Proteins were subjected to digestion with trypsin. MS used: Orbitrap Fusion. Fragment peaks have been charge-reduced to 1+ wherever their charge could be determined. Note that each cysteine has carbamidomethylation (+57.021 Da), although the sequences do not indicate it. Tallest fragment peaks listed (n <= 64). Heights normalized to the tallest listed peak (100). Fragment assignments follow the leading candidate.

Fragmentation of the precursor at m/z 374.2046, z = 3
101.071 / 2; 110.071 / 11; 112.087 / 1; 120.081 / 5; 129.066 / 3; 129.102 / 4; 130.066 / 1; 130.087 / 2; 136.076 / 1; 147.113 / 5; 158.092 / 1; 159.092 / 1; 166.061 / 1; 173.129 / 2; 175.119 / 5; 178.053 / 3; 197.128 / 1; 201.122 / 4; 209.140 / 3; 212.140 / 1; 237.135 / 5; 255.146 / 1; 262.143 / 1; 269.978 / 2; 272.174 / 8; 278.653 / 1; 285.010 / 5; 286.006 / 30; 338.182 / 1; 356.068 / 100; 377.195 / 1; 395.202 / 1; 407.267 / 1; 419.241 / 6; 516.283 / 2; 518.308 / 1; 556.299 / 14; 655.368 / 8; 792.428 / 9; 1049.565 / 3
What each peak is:
175.119 y1 +R
272.174 y2 +P
419.241 y3 +F
556.299 y4 +H
278.653 y4^2
655.368 y5 +V
792.428 y6 +H
1049.565 y9 +GTV
129.066 b2 +AG
158.092 y1-NH3
255.146 y2-NH3
516.283 y9-H2O^2
101.071 a2
338.182 int TVH
395.202 int GTVH
110.071 imm. H
112.087 imm. R-NH3
120.081 imm. F
Plausible peptides:
1) AGTVHVHFPR	secure
Molecular formula: C51H77N17O12; Precursor error: -1.6 ppm; Matched intensity: 32%; Bonds covered: 8 of 9; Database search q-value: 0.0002; Precursor neutral mass: 1119.592 Da; Order taken from the database: T3-V4